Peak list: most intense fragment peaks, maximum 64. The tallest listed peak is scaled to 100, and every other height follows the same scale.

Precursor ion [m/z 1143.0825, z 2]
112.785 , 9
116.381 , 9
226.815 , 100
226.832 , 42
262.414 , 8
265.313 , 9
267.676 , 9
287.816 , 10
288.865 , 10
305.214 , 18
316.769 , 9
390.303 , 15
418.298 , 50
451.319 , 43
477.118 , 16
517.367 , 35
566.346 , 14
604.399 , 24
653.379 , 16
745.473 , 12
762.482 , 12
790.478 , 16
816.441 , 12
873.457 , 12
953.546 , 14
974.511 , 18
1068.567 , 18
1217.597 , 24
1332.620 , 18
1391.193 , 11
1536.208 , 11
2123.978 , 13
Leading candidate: [TMTpro]-LVSWYDNETGYSN[Deamidated]K[TMTpro] - 0.99
Mods: a TMTpro tag on the N-terminus, deamidation on N13 and a TMTpro tag on K14; Calculated monoisotopic mass: 2284.1509 Da; Bond coverage: 12 of 13; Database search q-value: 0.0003; Neutral mass: 2284.150 Da; Stretches of unproven order: N7-E8
Peaks accounted for: 418.30 is b1, 451.32 is y1, 517.37 is b2, 604.40 is b3, 1217.60 is y8, 1332.62 is y9, 305.21 is cleaved tag, 974.51 is y6, 1068.57 is b6, 653.38 is y3, 790.48 is b4, 390.30 is a1, 566.35 is y2, 953.55 is b5, 762.48 is a4, 873.46 is y5, 816.44 is y4

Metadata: Proteins were cut into peptides with trypsin. Spectra were acquired on Orbitrap Fusion Lumos.